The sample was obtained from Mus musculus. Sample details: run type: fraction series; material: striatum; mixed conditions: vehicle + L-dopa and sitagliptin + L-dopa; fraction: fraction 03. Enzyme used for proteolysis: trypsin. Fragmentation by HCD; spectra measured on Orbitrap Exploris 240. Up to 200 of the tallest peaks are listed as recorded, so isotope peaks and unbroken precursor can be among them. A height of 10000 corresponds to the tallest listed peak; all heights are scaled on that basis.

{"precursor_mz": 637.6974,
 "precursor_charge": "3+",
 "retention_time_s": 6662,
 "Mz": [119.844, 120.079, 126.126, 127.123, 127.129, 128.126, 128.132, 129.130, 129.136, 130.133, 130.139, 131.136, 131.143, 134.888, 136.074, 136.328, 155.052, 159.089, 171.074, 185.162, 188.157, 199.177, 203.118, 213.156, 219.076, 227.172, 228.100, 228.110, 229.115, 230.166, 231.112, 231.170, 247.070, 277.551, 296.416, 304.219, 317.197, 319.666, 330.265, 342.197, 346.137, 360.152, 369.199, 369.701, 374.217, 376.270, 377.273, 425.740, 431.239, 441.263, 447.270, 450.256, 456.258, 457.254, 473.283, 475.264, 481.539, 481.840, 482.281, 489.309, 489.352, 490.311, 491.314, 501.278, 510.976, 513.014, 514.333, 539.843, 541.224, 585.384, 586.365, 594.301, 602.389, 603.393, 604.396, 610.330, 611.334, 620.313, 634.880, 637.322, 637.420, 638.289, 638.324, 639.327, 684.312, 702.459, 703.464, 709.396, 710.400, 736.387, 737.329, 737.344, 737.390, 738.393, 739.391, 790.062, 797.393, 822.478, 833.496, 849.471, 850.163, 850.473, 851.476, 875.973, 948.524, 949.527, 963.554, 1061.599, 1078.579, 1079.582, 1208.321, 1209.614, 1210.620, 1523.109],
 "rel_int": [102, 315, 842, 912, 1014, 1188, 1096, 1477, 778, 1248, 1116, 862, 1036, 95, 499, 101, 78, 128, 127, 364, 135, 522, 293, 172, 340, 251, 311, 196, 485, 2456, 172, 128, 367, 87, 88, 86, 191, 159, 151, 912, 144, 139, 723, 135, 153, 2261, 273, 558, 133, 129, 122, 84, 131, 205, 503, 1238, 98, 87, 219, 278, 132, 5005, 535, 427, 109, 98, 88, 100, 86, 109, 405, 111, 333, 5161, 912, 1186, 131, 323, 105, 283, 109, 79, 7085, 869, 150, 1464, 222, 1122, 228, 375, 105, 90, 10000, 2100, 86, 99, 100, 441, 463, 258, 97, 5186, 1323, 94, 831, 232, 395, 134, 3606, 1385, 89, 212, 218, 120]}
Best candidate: (tmt)-SGTYVLIDMVLNK(tmt)
P(correct): 99%
Chemical formula: C81[13C]8H149N17[15N]2O24S | Mass error: -13.0 ppm | Explained intensity: 79% | Cleavages seen: 11 of 12 | Residues the ladder does not order: Y4-V5
Annotation: 376.27 is y1 | 490.31 is y2 | 603.39 is y3 | 702.46 is y4 | 833.50 is y5 | 948.52 is y6 | 1061.60 is y7 | 317.20 is b1 | 374.22 is b2 | 475.26 is b3 | 737.39 is b5 | 850.47 is b6 | 963.55 is b7 | 1078.58 is b8 | 1209.61 is b9 | 473.28 is y2-17 | 585.38 is y3-18 | 586.37 is y3-17 | 457.25 is b3-18 | 620.31 is b4-18 | 447.27 is a3 | 709.40 is a5 | 822.48 is a6 | 185.16 is int. VL-28 | 199.18 is int. LI-28 | 203.12 is int. MV-28 | 213.16 is int. VL | 219.08 is int. DM-28 | 227.17 is int. LI | 229.12 is int. ID | 231.11 is int. MV | 247.07 is int. DM | 342.20 is int. LID | 346.14 is int. DMV | 360.15 is int. IDM | 441.26 is int. VLID | 136.07 is imm Y | 230.17 is whole tag | 126.13 is reporter | 127.12 is reporter | 127.13 is reporter | 128.13 is reporter | 128.13 is reporter | 129.13 is reporter | 129.14 is reporter | 130.13 is reporter | 130.14 is reporter | 131.14 is reporter | 131.14 is reporter | 231.17 is whole tag M+1 | 377.27 is y1 M+1 | 491.31 is y2 M+1 | 604.40 is y3 M+1 | 703.46 is y4 M+1 | 710.40 is a5 M+1 | 738.39 is b5 M+1 | 739.39 is b5 M+2 | 851.48 is b6 M+1 | 949.53 is y6 M+1 | 1079.58 is b8 M+1 | 1210.62 is b9 M+1